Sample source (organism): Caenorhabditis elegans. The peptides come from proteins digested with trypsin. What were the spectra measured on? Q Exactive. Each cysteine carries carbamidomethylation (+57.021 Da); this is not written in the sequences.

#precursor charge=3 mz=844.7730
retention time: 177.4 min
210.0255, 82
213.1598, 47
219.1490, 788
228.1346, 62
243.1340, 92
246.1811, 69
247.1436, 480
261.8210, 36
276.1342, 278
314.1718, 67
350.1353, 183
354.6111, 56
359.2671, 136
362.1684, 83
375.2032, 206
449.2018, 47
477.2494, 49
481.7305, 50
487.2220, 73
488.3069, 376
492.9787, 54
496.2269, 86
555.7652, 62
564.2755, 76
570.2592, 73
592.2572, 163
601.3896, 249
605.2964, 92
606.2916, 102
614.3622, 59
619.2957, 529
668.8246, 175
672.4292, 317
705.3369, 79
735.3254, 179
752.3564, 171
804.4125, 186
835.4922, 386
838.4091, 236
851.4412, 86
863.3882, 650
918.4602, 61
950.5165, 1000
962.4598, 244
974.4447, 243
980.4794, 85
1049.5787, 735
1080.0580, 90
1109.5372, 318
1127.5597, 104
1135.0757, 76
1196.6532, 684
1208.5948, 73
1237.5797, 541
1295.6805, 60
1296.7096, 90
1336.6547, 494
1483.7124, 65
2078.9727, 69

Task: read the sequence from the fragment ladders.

Precursor m/z = 844.7730, charge = 3+, neutral mass = 2531.297 Da.

y ladder, starting at 19.018 for water plus a proton, read from the C-terminus:
y2 246.1811: +227.1633 = a gap consistent with K + V
y3 359.2671: +113.0860 = L/I
y4 488.3069: +129.0398 = E
y5 601.3896: +113.0827 = L/I
y6 672.4292: +71.0396 = A
y7 835.4922: +163.0630 = Y
y8 950.5165: +115.0243 = D
y9 1049.5787: +99.0622 = V
y10 1196.6532: +147.0745 = F
Subtract the last y ion from the whole peptide (MH+): 1335.65 = a gap (residues unknown)

The b ions, taken from the N-terminus, build up from a proton (1.007):
b2 247.1436: +246.1363 = a gap consistent with F + V
b3 375.2032: +128.0596 = Q
b? 851.4412: +476.2380 = a gap (residues unknown)
b? 980.4794: +129.0382 = E
b? 1109.5372: +129.0578 = E
b? 1237.5797: +128.0425 = Q
b? 1336.6547: +99.0750 = V
b? 1483.7124: +147.0577 = F

Putting the steps together: <gap 246.1363>Q<gap 476.2380>EEQVFVDYALEL<gap 227.1633>. This is not a full sequence. L is written for L/I.

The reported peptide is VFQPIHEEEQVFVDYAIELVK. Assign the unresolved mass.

246.1363 = VF (calculated 246.137)
476.2380 = PIHE (calculated 476.238)
227.1633 = VK (calculated 227.163)
Peptide mass: 2531.295 Da (calculated).

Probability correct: 99%
Annotation: 213.1598: int. LV | 219.1490: a2+ | 228.1346: int. QV | 243.1340: int. IE | 246.1811: y2+ | 247.1436: b2+ | 276.1342: int. FQ | 314.1718: int. AIE | 350.1353: int. DYA | 359.2671: y3+ | 362.1684: int. FVD | 375.2032: b3+ | 449.2018: int. VDYA | 488.3069: y4+ | 601.3896: y5+ | 606.2916: int. PIHEE | 619.2957: b10++ | 668.8246: b11++ | 672.4292: y6+ | 735.3254: int. PIHEEE | 835.4922: y7+ | 851.4412: b7+ | 950.5165: y8+ | 962.4598: b8-H2O+ | 980.4794: b8+ | 1049.5787: y9+ | 1109.5372: b9+ | 1135.0757: b19-H2O++ | 1196.6532: y10+ | 1208.5948: y20-NH3++ | 1237.5797: b10+ | 1336.6547: b11+ | 1483.7124: b12+